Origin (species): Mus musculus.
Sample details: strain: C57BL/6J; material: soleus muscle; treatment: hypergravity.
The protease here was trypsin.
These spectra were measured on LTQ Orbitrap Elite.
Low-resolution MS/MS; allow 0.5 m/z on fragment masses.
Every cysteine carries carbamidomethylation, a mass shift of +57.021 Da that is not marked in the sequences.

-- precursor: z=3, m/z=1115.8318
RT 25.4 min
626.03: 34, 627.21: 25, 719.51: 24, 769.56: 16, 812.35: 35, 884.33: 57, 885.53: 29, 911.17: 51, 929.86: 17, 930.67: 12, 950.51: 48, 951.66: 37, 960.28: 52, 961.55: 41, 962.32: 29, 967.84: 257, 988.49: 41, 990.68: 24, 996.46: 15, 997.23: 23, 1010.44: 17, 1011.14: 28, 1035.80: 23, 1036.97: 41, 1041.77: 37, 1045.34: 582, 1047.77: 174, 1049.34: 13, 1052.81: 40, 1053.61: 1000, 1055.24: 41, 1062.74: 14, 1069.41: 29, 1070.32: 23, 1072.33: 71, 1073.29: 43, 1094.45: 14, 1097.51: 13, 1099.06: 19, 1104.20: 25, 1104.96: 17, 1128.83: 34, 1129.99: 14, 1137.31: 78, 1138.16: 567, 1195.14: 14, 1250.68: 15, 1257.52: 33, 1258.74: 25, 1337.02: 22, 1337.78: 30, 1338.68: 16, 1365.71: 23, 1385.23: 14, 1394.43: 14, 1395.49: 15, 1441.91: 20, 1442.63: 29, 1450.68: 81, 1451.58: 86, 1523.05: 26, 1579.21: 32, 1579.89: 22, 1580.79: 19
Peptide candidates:
1. GMP(ox)GSP(ox)GGP(ox)GNDGKP(ox)GPP(ox)GSQGESGRPGPP(ox)GPSGP(ox)R (confidence 25%)
2. GM(ox)PGSP(ox)GGP(ox)GNDGKP(ox)GPP(ox)GSQGESGRP(ox)GPP(ox)GPSGPR (confidence 10%)
Neutral mass: 3344.474 Da
Annotated peaks, assuming the first: 950.51 [y(10)]; 951.66 [y(10) M+1]; 967.84 [y(31)^3]; 988.49 [y(21)^2]; 1045.34 [y(22)^2]; 1053.61 [y(34)^3]; 1072.33 [b(12)]; 1073.29 [b(12) M+1]; 1257.52 [b(14)]; 1365.71 [y(29)^2]; 1450.68 [y(31)^2]; 1579.21 [y(34)^2]